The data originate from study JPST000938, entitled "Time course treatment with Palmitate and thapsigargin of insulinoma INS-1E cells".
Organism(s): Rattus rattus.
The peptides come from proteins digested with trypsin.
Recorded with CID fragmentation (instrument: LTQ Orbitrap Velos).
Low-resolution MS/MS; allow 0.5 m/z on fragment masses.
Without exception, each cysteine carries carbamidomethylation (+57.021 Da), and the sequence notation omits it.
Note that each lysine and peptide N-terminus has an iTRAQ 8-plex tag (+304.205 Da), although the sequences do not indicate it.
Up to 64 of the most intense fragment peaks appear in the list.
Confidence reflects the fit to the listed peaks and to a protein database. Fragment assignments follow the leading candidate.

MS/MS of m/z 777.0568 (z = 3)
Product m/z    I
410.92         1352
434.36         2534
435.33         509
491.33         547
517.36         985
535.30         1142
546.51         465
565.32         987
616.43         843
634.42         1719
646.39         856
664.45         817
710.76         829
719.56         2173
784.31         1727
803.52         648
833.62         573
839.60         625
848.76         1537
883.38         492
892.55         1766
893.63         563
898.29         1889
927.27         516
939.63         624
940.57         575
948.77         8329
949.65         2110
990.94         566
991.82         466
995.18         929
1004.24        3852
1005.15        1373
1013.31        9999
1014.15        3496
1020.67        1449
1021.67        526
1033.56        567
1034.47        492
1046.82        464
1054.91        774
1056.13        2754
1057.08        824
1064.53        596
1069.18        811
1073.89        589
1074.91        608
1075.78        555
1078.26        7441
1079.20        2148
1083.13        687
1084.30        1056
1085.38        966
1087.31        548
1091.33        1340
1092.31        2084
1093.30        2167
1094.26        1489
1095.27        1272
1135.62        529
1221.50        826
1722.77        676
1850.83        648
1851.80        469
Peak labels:
948.77 y16²⁺
1078.26 b16²⁺
434.36 b1
719.56 y12²⁺
898.29 y15²⁺
892.55 b5
784.31 y13²⁺
634.42 b3
848.76 y14²⁺
1020.67 b6 or b15²⁺
410.92 y6²⁺
535.30 b2
565.32 y4
646.39 y5-H2O or y11-H2O²⁺
616.43 b3-H2O
664.45 y5
1069.18 b16-H2O²⁺
803.52 y6-NH3
839.60 y14-H2O²⁺
939.63 y16-H2O²⁺
833.62 b12²⁺
1033.56 y8-NH3
893.63 b5 M+1
435.33 b1 M+1
883.38 b13²⁺
Call: ETVEEQASTTERVFQDR
ID confidence: firm
PTMs: only the fixed ones
Theoretical neutral mass: 2328.1500 Da
Share of listed intensity explained: 45%
Bonds covered: 9 of 16
Source protein: Cullin-4B (Cul4b, A6JMK5)
Residues the ladder does not order: Q6-E11, F14-D16